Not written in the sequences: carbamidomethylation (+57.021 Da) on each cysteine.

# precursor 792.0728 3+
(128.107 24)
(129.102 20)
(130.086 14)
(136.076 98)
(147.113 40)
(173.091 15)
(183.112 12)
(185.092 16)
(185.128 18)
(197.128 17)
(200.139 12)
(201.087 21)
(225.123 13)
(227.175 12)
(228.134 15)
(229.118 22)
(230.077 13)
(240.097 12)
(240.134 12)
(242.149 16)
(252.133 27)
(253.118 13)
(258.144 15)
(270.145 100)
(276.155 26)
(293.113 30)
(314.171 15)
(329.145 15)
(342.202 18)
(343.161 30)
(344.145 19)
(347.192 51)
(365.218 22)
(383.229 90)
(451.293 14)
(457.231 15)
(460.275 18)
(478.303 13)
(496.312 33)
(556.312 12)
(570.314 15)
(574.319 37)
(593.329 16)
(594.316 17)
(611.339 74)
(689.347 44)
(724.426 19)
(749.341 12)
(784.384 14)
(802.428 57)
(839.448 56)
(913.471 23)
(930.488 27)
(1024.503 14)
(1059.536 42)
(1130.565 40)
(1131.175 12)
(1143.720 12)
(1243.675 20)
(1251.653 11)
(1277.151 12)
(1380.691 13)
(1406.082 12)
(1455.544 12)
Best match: [Acetyl]-LNLLDLDYELAEQLDNIAEK
Conf.: 0.99
Formula: C105H168N24O38; Calculated mass: 2373.1951 Da; Error: +0.6 ppm; Matched intensity: 83%; Backbone bonds with an ion: 16 of 19; Species: Homo sapiens; Neutral mass: 2373.197 Da; Order not fixed by the main ion series: L1-N2, Y8-L10
Annotation:
a_1	128.107
y_1-H2O	129.102
y_1-NH3	130.086
Y immonium	136.076
y_1	147.113
int AE-CO	173.091
int LA	185.128
int NL-CO	200.139
int AE	201.087
int LL	227.175
int NL	228.134
int LD	229.118
int DN	230.077
a_2	242.149
b_2-H2O	252.133
b_2-NH3	253.118
y_2-H2O	258.144
b_2	270.145
y_2	276.155
int YE	293.113
int ELA	314.171
int AEQ	329.145
int LLD	342.202
int LDN	343.161
int DLD	344.145
y_3	347.192
b_3-H2O	365.218
b_3	383.229
y_8-NH3²⁺	457.231
y_4	460.275
b_4-H2O	478.303
b_4	496.312
y_5-H2O	556.312
y_5	574.319
b_5-H2O	593.329
b_5-NH3	594.316
b_5	611.339
y_6	689.347
b_6	724.426
y_7	802.428
b_7	839.448
y_8	930.488
y_9	1059.536
y_10	1130.565

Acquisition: Biological source: Homo sapiens. Experimental condition: clinical group: histologically normal; time: adult; material: rectum; extract: SDS-PAGE gel protein fractionation; method: gel fractionation, LTQ Orbitrap Elite; fraction: 10. Peptides were produced with trypsin as the protease. Tandem mass spectra were obtained by HCD.